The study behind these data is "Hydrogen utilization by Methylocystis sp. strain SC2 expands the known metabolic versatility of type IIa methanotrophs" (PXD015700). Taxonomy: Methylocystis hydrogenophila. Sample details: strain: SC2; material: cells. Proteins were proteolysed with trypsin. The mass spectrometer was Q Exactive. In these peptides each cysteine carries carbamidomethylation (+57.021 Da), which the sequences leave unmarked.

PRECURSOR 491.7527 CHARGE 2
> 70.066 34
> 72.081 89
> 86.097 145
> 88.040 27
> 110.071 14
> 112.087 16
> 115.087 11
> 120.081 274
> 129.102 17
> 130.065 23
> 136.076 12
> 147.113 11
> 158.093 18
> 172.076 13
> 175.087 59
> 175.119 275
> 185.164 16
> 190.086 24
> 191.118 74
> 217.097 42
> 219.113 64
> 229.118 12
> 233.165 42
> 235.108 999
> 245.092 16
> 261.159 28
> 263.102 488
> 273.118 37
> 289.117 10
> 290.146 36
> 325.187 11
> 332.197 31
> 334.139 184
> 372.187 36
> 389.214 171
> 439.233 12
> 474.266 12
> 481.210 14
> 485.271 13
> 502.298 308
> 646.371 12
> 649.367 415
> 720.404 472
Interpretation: DFAFIVDR
Chance of being right: 0.60
Lower-ranked matches: DFAFLVDR - 0.35
Leucine and isoleucine cannot be told apart here.
Measured neutral mass: 981.491 Da
Peak assignments, assuming the first: 72.081 = V immonium, 86.097 = L/I immonium, 88.040 = a1+, 112.087 = R-NH3 immonium, 120.081 = F immonium, 158.093 = y1-NH3+, 175.119 = y1+, 191.118 = internal FA-CO, 219.113 = internal FA, 233.165 = internal FI-CO, 235.108 = a2+, 245.092 = b2-H2O+, 261.159 = internal FI, 263.102 = b2+, 273.118 = y2-NH3+, 290.146 = y2+, 325.187 = y5++, 332.197 = internal AFI, 334.139 = b3+, 372.187 = y3-NH3+, 389.214 = y3+, 481.210 = b4+, 485.271 = y4-NH3+, 502.298 = y4+, 649.367 = y5+, 720.404 = y6+